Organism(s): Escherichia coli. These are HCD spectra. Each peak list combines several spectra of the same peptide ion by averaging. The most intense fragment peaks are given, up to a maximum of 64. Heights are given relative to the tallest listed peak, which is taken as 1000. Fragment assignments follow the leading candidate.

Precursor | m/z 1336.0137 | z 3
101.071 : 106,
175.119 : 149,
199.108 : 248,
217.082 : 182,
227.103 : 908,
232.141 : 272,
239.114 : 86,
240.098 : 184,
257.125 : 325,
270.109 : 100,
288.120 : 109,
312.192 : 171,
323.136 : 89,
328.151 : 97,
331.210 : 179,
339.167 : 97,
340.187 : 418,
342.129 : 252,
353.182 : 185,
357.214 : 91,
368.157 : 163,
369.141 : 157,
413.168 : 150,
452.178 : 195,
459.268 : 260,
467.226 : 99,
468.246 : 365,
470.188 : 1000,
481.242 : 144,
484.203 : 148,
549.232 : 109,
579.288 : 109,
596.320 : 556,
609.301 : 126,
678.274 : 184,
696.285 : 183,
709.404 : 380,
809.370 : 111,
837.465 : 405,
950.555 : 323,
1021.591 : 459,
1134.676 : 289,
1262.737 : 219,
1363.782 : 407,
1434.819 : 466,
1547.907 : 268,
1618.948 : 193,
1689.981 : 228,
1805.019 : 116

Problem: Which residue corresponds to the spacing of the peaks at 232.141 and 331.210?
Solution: With a residue mass of 99.068, valine (V) matches the gap of 99.069.

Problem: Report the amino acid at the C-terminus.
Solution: Arginine, written R.

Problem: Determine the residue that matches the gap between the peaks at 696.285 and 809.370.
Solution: Here the gap is 113.085, a match for leucine or isoleucine (L/I) with its residue mass of 113.084.

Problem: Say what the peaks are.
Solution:
  470.188 b5
  227.103 int PE
  1434.819 y13
  1021.591 y9
  340.187 int PEI
  1363.782 y12
  837.465 y7
  468.246 int PEIQ
  257.125 int QQ
  950.555 y8
  1134.676 y10
  232.141 y2
  1547.907 y14
  459.268 y4
  342.129 int PED
  199.108 int TP
  1689.981 y16
  1262.737 y11
  452.178 b5-H2O
  1618.948 y15
  678.274 b7-H2O
  696.285 b7
  217.082 int DT
  331.210 y3
  369.141 b4
  413.168 int PEDA
  175.119 y1
  484.203 int PEDAA
  1805.019 y17
  809.370 b8
  288.120 int ADT
  549.232 b6-H2O
  101.071 imm Q
  270.109 int ADT-H2O
  328.151 int TPE
  357.214 int ALAT

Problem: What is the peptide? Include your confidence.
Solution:
- Q[-17.0265]AADTPEIQQLQQQVAENPEDAALATQLALQLHQVGR, probability 0.99

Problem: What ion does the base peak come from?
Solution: What appears at m/z 470.188 is b5, namely the first 5 residues (QAADT), charge 1+.

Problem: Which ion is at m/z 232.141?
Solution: m/z 232.141 is y2: the last 2 residues (GR), charge 1+.